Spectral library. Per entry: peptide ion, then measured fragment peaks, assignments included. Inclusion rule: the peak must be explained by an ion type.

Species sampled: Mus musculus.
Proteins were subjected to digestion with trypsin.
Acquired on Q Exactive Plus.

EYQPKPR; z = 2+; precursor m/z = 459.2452
70.066 6 Imm-P
84.045 18 Imm-E-H2O
84.082 15 Imm-K-NH3
101.072 46 Imm-Q
102.055 6 a1
112.087 2 Imm-R-NH3
136.076 11 Imm-Y
158.093 2 y1-NH3
175.119 13 y1
226.155 6 internal-PK
249.165 2 y4(2+)
255.146 2 y2-NH3
265.119 24 a2
272.172 23 y2
275.103 16 b2-H2O
292.130 10 internal-YQ
293.113 2 b2
304.681 5 y5-NH3(2+)
400.267 2 y3
403.161 7 b3-H2O
421.175 2 b3
450.239 7 parent-H2O(2+)
480.289 1 y4-NH3
497.320 100 y4
608.348 5 y5-NH3
625.379 14 y5
How sure: 0.99

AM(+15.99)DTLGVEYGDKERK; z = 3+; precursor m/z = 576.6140
129.102 100 y1-H2O
130.086 21 y1-NH3
136.076 76 Imm-Y
147.112 65 y1
155.081 59 b2-CH4SO
219.079 44 b2
270.108 11 b3-CH4SO
286.139 11 internal-GVE
303.213 24 y2
334.105 11 b3
387.185 37 internal-DTLG
417.143 14 b4-H2O
432.255 22 y3
541.257 8 b6-CH4SO
560.350 44 y4
590.803 27 y10(2+)
640.332 9 b7-CH4SO
647.341 12 y11(2+)
675.378 10 y5
732.399 53 y6
746.371 8 y13-H2O(2+)
755.385 12 y13(2+)
895.465 66 y7
1007.479 9 y8-NH3
1024.509 82 y8
1180.594 45 y10
How sure: 0.99

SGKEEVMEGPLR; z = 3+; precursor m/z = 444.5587
102.055 28 Imm-E
104.053 71 Imm-M
127.086 5 internal-GP-CO
155.081 7 internal-GP
158.092 5 y1-NH3
175.119 45 y1
193.131 6 y3(2+)
233.095 7 internal-ME-CO
259.092 5 internal-EE
261.090 7 internal-ME
273.154 8 b3
288.202 17 y2
368.229 5 y3-NH3
384.188 9 b4-H2O
385.256 23 y3
402.197 9 b4
425.250 9 y4-NH3
442.277 100 y4
486.253 5 internal-KEEV
513.230 8 b5-H2O
531.240 27 b5
553.309 21 y5-H2O
571.319 87 y5
602.313 10 a6
612.294 14 b6-H2O
630.308 52 b6
702.358 28 y6
761.346 7 b7
How sure: 0.99

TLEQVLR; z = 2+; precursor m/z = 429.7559
72.081 30 Imm-V
74.061 10 a1
84.045 12 Imm-E-H2O
86.097 100 Imm-L/I
101.071 8 Imm-Q
102.055 14 Imm-E
158.092 6 y1-NH3
175.119 33 y1
187.144 55 a2
215.139 13 b2
271.175 2 y2-NH3
288.202 15 y2
314.171 2 y5-NH3(2+)
387.272 7 y3
515.327 9 y4
644.370 34 y5
How sure: 0.98

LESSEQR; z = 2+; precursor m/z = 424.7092
60.045 3 Imm-S
84.045 4 Imm-E-H2O
86.097 100 Imm-L/I
101.071 3 Imm-Q
102.056 13 Imm-E
175.119 13 y1
215.140 51 a2
243.134 14 b2
303.178 16 y2
519.251 5 y4
606.286 67 y5
717.315 4 y6-H2O
735.328 17 y6
How sure: 0.99